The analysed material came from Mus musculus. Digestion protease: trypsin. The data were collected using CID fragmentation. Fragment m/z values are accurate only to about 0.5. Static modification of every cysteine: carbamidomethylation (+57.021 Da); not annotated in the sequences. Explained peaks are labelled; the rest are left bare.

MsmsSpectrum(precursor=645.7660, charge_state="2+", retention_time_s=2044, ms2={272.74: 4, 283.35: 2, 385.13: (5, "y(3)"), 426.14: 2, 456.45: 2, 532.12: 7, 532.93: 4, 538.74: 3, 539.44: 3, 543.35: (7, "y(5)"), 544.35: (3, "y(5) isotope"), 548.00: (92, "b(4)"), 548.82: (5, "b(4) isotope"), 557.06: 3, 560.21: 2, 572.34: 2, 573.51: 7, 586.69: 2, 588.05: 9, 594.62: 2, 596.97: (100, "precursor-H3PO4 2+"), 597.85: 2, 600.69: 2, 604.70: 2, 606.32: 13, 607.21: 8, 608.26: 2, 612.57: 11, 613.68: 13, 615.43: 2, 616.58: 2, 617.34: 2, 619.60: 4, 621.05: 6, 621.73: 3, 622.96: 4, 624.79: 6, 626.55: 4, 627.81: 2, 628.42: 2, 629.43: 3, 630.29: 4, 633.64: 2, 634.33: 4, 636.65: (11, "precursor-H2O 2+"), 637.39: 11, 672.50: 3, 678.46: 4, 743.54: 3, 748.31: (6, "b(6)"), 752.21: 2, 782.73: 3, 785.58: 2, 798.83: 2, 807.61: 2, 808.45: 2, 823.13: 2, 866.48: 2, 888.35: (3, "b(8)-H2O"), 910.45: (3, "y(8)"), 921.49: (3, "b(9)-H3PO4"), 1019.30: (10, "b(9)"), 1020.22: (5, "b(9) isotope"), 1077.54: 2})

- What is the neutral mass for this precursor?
  Applying (m/z − 1.00728) × 2 yields 1289.517 Da.

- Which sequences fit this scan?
  RGS(ph)S(ph)AESALPR
Confidence: strong
Also possible: none close

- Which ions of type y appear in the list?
  y3, y5 and y8.

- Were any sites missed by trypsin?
  Number missed: 1, directly after R1.

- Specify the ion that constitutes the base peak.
  The annotation at m/z 596.97 is precursor-H3PO4 2+, which stands for the whole peptide after loss of phosphoric acid.